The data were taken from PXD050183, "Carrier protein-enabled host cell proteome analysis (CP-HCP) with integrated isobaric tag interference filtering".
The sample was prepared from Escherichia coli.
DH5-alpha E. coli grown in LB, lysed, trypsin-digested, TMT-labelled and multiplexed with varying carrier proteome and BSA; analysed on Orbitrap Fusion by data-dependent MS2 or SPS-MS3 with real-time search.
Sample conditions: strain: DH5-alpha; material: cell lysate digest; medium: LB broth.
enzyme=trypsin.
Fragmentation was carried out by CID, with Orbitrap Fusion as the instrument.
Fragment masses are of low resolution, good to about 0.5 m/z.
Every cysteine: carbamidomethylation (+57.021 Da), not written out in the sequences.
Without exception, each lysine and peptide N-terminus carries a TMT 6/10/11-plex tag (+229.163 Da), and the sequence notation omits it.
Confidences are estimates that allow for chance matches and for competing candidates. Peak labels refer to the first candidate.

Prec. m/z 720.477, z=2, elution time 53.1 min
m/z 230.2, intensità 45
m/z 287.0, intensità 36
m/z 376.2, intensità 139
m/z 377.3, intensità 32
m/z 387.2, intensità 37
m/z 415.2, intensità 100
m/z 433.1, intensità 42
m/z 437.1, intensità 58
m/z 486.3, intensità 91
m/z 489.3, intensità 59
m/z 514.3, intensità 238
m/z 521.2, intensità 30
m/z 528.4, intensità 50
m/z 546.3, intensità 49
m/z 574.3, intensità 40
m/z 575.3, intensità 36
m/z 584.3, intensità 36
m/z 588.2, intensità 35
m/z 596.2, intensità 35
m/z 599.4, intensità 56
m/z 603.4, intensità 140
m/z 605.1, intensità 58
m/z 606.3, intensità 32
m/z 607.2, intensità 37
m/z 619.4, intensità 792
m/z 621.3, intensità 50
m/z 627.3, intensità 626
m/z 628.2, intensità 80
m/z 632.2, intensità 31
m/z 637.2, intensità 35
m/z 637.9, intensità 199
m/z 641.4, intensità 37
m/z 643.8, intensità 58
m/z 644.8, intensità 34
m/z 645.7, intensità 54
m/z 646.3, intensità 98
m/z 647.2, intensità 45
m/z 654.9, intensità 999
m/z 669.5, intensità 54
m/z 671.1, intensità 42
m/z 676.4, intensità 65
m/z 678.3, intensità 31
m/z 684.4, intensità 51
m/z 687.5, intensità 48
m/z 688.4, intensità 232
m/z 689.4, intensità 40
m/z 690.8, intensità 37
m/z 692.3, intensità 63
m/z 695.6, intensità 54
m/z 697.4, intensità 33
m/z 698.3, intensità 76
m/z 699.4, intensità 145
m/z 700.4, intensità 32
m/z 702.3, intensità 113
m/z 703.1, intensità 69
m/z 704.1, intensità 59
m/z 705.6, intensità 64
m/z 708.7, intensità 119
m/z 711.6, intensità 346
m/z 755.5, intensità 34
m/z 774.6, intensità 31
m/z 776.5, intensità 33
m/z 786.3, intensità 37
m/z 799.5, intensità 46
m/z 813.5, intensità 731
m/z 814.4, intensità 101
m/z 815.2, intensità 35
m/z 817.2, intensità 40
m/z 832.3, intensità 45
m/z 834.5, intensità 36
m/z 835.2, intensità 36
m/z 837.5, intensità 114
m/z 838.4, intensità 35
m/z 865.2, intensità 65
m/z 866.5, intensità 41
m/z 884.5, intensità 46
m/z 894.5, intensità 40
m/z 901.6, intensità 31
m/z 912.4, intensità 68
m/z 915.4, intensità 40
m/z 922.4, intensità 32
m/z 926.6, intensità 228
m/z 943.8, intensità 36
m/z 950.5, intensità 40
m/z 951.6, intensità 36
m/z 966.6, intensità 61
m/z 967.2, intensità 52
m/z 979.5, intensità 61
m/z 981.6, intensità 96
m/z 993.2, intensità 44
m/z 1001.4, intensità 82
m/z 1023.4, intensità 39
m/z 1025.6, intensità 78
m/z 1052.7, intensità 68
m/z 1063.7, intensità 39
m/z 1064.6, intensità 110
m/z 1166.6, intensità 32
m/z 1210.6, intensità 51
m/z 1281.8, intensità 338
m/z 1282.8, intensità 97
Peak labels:
* 376.2 = y(1)
* 489.3 = y(2)
* 546.3 = y(3)
* 603.4 = y(4)
* 813.5 = y(6)
* 926.6 = y(7)
* 1025.6 = y(8)
* 415.2 = b(2)
* 514.3 = b(3)
* 627.3 = b(4)
* 837.5 = b(6)
* 894.5 = b(7)
* 951.6 = b(8)
* 1064.6 = b(9)
* 699.4 = y(5)-NH3
* 387.2 = a(2)
* 486.3 = a(3)
* 599.4 = a(4)
* 711.6 = precursor-H2O^2
* 377.3 = y(1) 13C
* 628.2 = b(4) 13C
* 700.4 = y(5)-NH3 13C
* 814.4 = y(6) 13C
* 838.4 = b(6) 13C
What it could be:
  GQVLPIGGLK - confident
Modified residues: only the fixed ones | Chemical formula: C61[13C]8H120N14[15N]2O16 | Theoretical neutral mass: 1438.9277 Da | Backbone bonds with an ion: 7 of 9 | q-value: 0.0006